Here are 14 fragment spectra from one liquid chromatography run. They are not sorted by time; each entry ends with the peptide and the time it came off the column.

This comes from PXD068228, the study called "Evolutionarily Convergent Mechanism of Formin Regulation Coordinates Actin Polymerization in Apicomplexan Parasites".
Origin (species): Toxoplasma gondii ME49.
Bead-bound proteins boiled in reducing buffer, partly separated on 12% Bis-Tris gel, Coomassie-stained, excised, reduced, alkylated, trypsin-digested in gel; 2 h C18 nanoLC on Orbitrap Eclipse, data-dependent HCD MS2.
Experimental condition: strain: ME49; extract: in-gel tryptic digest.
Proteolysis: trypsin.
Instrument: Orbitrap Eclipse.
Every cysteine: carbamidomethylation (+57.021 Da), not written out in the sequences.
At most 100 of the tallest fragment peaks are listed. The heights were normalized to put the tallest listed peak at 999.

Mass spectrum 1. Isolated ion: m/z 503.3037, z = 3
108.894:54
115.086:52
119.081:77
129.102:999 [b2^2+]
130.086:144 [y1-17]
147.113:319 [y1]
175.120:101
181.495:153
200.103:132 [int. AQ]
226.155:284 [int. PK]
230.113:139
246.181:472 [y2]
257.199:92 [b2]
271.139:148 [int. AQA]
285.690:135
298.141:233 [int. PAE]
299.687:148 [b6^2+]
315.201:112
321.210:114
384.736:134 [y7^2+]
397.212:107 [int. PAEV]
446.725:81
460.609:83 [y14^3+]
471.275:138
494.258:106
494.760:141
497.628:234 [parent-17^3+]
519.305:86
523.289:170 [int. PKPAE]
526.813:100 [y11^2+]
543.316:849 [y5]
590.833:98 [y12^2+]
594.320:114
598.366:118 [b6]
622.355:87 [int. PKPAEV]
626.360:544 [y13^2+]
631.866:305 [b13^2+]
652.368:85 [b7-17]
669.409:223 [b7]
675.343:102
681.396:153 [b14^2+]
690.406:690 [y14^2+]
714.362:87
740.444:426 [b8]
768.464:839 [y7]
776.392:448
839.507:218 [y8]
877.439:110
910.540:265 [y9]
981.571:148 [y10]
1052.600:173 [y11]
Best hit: KKAQAAAAPKPAEVK (confidence 0.99)
Elution time: 12.0 minutes

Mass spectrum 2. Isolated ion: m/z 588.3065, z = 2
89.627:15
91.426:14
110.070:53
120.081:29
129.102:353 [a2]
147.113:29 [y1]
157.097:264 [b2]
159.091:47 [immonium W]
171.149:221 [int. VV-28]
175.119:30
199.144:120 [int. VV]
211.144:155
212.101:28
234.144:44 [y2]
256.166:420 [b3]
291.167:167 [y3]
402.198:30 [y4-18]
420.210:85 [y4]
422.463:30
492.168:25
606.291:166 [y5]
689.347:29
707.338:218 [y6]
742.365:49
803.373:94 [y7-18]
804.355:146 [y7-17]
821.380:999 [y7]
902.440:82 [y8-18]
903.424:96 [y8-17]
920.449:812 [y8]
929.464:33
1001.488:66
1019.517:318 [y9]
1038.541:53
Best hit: GVVVNTWEGSK (confidence 0.99)
Elution time: 38.8 minutes

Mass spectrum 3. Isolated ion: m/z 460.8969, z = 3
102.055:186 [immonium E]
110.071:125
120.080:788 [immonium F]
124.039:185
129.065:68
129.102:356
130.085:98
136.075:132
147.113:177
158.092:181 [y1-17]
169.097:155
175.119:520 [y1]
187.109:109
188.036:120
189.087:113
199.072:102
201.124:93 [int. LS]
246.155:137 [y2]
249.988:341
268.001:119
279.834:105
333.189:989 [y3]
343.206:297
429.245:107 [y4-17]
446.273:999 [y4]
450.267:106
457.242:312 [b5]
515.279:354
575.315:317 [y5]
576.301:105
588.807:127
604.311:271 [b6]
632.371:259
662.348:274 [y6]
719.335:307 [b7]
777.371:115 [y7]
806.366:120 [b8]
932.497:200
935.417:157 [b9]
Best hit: KDVGGFDSELSAR (confidence 0.99)
Elution time: 36.8 minutes

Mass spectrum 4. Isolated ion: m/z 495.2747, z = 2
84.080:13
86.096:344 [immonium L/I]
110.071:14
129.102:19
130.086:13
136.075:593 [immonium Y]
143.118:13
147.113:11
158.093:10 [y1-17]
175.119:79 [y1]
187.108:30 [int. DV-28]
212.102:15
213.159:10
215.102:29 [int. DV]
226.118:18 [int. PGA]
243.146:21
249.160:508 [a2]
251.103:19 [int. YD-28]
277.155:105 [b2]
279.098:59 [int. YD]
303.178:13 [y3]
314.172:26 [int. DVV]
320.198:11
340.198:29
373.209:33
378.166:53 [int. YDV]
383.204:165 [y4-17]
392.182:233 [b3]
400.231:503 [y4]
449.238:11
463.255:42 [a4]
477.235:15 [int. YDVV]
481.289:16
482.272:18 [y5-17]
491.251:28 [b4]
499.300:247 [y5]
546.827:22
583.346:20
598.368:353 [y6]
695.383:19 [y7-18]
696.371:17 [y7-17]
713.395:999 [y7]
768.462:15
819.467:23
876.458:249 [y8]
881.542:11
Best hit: LYDVVPGAR (confidence 0.99)
Probable co-eluting peptide: YIDPNLGKPLPEK (3+, m/z 495.28): y1 (147.113), y3 (373.209), y5 (583.346), y7 (768.462), y8 (881.542)
Elution time: 45.4 minutes

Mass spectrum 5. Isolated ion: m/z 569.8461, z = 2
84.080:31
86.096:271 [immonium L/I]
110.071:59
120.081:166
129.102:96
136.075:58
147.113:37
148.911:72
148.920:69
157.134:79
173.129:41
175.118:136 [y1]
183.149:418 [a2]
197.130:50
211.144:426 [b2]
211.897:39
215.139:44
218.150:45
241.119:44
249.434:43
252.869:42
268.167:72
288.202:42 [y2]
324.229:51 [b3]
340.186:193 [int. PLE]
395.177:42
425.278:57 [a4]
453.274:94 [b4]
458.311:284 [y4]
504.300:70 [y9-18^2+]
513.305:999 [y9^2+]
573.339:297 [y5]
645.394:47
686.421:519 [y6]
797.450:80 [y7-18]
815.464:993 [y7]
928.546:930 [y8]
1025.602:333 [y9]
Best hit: LPLELDGLLR (confidence 0.99)
Elution time: 93.2 minutes

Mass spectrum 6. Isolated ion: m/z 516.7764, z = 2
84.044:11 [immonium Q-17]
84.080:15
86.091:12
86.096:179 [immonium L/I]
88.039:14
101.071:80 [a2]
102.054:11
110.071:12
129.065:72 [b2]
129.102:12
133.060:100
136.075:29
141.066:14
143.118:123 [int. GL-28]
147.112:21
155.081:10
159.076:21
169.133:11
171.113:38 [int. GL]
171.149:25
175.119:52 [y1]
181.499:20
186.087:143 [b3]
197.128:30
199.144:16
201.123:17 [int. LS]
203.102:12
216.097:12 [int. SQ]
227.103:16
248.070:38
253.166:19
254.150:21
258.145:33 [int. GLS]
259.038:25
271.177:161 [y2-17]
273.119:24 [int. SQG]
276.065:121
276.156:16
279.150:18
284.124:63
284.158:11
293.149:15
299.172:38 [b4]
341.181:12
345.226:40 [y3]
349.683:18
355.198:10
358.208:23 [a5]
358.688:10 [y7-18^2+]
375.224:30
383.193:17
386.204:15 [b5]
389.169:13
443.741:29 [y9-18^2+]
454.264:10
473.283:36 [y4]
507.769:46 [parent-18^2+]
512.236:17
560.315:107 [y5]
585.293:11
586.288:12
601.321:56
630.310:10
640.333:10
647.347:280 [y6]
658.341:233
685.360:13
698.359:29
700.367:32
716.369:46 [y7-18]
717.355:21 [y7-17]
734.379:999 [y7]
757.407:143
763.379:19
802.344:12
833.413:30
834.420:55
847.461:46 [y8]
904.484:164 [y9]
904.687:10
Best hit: GAGLSSSQGLR (confidence 0.99)
Elution time: 18.8 minutes

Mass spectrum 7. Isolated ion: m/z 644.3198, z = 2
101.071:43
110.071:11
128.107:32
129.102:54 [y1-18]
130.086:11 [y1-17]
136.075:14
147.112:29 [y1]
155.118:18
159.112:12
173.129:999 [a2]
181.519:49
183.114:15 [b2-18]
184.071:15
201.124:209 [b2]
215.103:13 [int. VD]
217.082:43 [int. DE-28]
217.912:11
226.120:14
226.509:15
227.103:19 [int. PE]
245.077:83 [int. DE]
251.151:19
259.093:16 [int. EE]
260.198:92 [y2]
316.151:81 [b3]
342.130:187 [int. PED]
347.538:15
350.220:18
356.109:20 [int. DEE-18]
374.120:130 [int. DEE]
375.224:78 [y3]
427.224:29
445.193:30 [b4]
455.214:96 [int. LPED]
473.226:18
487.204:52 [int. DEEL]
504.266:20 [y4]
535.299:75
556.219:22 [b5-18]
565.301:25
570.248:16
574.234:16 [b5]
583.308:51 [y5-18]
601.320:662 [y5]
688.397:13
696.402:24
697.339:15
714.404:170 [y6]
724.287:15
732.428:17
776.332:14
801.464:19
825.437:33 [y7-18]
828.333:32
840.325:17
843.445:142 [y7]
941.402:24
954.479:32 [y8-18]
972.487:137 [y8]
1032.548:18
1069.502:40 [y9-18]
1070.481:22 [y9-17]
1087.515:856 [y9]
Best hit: TVDEELPEDLK (confidence 0.99)
Elution time: 53.6 minutes

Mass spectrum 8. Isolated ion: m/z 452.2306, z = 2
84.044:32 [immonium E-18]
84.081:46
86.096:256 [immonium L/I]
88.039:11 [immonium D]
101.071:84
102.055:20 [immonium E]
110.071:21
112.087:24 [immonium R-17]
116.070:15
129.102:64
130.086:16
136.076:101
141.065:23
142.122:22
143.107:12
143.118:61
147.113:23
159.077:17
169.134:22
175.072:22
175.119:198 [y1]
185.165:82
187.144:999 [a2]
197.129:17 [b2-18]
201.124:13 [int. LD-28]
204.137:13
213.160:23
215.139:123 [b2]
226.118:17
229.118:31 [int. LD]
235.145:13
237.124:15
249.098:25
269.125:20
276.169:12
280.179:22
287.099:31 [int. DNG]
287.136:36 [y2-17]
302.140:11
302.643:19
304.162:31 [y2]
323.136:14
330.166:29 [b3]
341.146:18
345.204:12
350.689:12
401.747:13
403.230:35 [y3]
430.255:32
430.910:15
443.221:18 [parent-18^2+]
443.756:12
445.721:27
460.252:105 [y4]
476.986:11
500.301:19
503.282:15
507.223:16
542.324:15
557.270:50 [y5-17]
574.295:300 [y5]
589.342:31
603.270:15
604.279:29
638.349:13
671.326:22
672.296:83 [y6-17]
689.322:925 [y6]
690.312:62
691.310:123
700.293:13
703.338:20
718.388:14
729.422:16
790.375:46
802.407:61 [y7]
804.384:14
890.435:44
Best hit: TLDNGVER (confidence 0.99)
Elution time: 14.1 minutes

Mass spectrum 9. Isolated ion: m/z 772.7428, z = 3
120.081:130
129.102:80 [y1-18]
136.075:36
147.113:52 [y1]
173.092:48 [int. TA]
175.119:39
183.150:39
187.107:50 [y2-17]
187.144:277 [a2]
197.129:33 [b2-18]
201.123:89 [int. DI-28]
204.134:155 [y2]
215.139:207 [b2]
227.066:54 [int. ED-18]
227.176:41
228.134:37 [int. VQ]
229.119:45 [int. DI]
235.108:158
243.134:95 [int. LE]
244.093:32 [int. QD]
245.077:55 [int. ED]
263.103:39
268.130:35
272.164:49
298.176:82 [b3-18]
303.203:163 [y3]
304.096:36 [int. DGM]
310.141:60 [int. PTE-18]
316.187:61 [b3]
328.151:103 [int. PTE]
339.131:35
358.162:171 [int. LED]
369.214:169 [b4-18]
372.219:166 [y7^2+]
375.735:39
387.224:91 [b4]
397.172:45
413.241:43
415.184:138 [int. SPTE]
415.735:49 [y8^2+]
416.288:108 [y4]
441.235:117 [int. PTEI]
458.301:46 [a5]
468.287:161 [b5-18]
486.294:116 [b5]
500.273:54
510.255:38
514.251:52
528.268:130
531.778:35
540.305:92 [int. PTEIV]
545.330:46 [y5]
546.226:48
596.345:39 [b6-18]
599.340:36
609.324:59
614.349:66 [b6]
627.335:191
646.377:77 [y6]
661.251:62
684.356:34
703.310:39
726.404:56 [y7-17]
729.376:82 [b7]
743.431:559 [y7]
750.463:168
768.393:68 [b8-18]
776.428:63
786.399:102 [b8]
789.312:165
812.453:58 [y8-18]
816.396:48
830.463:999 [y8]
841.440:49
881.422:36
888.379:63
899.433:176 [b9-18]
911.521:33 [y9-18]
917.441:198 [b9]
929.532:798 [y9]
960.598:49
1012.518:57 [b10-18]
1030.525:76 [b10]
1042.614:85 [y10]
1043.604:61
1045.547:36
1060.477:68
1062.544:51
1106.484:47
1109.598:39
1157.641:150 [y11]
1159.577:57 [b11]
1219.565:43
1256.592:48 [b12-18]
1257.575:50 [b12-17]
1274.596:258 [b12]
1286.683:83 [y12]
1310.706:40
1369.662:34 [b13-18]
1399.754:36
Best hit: TLTAVQDGMLEDIVSPTEIVGK (confidence 0.99)
Elution time: 103.4 minutes

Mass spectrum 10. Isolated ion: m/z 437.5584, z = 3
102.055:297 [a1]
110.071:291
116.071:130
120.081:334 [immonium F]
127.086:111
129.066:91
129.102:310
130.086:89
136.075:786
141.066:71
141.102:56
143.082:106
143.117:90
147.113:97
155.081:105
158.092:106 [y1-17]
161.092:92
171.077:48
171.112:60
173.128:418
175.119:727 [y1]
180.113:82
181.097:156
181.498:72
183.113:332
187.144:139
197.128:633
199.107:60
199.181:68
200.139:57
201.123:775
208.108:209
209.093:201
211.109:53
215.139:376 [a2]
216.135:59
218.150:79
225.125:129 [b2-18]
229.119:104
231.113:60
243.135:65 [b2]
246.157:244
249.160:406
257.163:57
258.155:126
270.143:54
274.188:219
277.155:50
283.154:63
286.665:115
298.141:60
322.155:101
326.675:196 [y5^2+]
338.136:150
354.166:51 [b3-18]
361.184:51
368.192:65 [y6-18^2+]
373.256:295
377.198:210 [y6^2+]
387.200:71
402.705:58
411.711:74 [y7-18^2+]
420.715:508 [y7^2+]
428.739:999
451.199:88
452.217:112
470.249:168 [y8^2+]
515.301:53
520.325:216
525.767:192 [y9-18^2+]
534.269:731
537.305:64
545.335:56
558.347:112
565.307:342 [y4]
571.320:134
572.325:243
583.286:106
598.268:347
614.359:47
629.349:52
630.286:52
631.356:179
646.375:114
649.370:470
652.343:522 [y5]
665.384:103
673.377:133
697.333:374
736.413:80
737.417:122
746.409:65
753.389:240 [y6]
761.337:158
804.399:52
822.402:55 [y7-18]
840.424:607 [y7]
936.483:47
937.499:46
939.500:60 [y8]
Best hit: ELEVSTSKFDR (confidence 0.99)
Elution time: 33.1 minutes

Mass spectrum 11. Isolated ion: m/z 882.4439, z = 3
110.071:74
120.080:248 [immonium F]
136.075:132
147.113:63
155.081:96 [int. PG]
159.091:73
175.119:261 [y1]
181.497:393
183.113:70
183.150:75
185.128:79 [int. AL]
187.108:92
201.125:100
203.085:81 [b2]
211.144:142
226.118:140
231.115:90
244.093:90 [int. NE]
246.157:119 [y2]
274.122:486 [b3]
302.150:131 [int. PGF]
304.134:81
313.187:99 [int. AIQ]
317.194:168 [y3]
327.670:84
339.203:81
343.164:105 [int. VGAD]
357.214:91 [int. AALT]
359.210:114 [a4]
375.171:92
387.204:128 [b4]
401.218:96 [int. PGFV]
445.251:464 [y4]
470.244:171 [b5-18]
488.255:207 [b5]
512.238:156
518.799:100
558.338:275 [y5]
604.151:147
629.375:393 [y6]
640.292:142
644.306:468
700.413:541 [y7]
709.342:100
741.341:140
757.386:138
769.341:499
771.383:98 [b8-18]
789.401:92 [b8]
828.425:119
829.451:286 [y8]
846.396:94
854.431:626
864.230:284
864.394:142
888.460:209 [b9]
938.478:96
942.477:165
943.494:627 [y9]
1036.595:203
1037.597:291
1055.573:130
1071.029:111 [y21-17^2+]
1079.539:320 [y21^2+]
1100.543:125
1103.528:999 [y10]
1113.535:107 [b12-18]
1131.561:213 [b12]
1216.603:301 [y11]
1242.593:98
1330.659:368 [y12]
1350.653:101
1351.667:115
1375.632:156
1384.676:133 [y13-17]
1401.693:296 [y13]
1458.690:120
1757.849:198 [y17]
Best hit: MAALTPGFVGADIANLCNEAAIQAAR (confidence 0.99)
Elution time: 105.1 minutes

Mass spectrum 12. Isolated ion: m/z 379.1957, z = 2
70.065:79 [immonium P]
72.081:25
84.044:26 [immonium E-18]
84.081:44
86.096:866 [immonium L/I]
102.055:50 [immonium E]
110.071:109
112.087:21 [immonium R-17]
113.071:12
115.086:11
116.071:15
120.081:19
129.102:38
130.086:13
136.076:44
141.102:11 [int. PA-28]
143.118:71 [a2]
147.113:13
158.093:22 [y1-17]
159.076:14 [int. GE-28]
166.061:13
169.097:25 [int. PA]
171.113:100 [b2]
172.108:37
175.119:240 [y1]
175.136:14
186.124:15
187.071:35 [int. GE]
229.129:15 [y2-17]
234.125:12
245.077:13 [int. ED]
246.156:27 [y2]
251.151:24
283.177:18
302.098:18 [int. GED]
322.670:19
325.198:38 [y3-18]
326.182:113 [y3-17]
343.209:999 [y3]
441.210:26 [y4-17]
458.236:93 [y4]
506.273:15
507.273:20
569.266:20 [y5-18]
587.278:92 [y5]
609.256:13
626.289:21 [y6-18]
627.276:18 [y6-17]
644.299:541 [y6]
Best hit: LGEDPAR (confidence 0.99)
Elution time: 13.0 minutes

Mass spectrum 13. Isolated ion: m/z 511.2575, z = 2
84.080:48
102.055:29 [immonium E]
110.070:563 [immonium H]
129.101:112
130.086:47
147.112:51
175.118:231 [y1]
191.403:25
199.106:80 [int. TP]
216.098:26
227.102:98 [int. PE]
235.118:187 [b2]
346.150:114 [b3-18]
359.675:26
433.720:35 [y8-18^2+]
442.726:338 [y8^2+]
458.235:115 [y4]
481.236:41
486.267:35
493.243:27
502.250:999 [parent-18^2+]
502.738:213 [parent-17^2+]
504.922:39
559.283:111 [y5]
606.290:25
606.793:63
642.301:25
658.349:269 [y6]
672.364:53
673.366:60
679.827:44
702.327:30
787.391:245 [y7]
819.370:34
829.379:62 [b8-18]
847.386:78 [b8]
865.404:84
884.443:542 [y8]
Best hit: HPEVTPADR (confidence 0.99)
Elution time: 12.5 minutes

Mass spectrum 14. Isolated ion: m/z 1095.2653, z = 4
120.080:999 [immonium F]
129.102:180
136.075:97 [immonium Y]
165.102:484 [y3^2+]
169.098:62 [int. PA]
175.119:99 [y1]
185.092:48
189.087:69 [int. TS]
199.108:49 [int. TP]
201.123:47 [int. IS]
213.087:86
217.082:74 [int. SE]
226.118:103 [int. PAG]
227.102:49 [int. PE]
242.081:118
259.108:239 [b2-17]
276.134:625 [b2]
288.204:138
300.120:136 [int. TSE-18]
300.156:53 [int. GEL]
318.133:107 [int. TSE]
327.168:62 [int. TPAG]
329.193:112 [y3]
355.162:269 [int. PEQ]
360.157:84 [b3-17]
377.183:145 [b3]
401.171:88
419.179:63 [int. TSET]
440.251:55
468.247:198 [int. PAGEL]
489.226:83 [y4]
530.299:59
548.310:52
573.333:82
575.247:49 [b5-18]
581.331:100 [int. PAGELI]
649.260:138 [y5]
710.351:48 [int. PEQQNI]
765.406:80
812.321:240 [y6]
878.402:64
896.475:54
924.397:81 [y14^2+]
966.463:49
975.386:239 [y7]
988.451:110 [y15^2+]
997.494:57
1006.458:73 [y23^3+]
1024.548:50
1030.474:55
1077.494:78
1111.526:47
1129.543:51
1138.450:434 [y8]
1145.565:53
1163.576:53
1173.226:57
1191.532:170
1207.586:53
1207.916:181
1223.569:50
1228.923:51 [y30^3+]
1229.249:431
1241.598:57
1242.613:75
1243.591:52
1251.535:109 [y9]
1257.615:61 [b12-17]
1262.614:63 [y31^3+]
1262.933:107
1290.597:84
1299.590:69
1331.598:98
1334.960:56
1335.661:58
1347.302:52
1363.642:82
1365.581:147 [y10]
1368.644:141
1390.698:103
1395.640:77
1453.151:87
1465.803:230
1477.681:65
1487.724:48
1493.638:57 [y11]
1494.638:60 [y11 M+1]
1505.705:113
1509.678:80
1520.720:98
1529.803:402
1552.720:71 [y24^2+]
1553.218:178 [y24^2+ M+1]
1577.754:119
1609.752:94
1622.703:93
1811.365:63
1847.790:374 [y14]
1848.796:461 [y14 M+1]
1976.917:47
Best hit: FQTSETPAGELISLDKYFEM[+15.9949]VKPEQQNIYYYCCPGR (confidence 0.99)
Elution time: 105.8 minutes